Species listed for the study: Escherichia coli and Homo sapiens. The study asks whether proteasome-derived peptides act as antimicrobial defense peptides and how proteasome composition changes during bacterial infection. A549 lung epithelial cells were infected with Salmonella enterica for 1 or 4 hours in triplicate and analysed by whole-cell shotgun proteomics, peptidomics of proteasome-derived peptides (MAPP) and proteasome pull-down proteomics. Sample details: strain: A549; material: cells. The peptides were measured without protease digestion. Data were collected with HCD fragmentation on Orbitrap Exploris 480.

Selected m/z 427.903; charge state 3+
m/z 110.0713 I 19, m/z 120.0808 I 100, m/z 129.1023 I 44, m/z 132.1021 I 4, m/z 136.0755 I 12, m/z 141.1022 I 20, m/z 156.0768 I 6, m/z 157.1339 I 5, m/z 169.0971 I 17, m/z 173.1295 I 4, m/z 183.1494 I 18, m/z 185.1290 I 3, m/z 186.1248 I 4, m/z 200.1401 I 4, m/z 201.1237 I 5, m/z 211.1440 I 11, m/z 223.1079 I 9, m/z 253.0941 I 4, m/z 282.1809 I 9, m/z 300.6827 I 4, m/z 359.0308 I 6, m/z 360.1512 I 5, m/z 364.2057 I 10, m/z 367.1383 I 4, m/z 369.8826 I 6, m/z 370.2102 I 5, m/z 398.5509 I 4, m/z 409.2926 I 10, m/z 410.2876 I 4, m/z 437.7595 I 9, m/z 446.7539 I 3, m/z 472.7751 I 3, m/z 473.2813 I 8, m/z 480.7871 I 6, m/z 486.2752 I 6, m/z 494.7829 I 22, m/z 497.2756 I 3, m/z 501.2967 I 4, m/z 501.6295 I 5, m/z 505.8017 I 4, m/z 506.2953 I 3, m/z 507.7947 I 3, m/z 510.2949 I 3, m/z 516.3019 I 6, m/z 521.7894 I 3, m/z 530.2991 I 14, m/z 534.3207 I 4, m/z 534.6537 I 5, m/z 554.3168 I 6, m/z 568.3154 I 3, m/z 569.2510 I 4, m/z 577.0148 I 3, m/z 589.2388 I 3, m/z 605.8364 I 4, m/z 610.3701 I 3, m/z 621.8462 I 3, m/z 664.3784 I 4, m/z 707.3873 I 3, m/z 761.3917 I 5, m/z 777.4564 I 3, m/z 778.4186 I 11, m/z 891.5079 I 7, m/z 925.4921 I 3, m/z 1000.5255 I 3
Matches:
  APLAKVIHDNFG [0.99]
Molecular formula: C59H92N16O16
Calculated monoisotopic mass: 1280.6877 Da
Intensity explained: 40%
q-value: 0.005
From protein: Glyceraldehyde-3-phosphate dehydrogenase (GAPDH, P04406)
Position in protein: 158-169
Protein's organism: Homo sapiens
Observed mass: 1280.687 Da
Peaks accounted for: 223.11 (y2) | 589.24 (y5) | 1000.53 (y9) | 605.84 (y11^2+) | 169.10 (b2) | 282.18 (b3) | 473.28 (b9^2+) | 530.30 (b10^2+) | 521.79 (b10-17^2+) | 141.10 (a2) | 367.14 (int. HDN) | 110.07 (H immonium) | 120.08 (F immonium)